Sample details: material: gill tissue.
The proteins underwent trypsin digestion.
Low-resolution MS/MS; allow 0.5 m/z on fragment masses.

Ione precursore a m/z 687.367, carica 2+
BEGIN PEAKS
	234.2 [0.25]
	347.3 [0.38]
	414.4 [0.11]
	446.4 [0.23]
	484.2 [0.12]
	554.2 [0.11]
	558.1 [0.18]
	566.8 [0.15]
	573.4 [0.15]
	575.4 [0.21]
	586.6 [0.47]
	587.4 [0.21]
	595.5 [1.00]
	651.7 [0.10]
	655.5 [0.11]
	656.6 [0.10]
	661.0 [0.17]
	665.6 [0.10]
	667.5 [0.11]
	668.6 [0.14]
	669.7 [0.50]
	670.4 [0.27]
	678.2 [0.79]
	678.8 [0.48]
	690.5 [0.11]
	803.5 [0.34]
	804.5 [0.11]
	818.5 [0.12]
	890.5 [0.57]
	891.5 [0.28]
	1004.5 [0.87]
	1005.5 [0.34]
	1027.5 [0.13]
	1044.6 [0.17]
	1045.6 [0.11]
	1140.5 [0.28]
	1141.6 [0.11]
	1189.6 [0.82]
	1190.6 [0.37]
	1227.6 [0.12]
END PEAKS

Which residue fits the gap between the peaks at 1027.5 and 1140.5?
The observed gap, 113.0, agrees with the residue mass of leucine or isoleucine (L/I), 113.1.

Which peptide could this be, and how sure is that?
AIGQNSIDEVISK (near certain)

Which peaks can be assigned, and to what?
595.5 = y11++; 1004.5 = y9; 1189.6 = y11; 678.2 = prec-H2O++; 890.5 = y8; 347.3 = y3; 1190.6 = y11 iso1; 803.5 = y7; 1005.5 = y9 iso1; 891.5 = y8 iso1; 1140.5 = b11; 234.2 = y2; 446.4 = y4; 575.4 = y5; 566.8 = y10++; 1027.5 = b10; 1227.6 = b12; 484.2 = b5; 1141.6 = b11 iso1; 667.5 = b7-NH3; 804.5 = y7 iso1; 554.2 = b6-NH3; 690.5 = y6

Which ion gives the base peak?
m/z 595.5 is labelled y11++, which refers to the last 11 residues (GQNSIDEVISK), charge 2+.

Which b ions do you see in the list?
b5, b10, b11 and b12.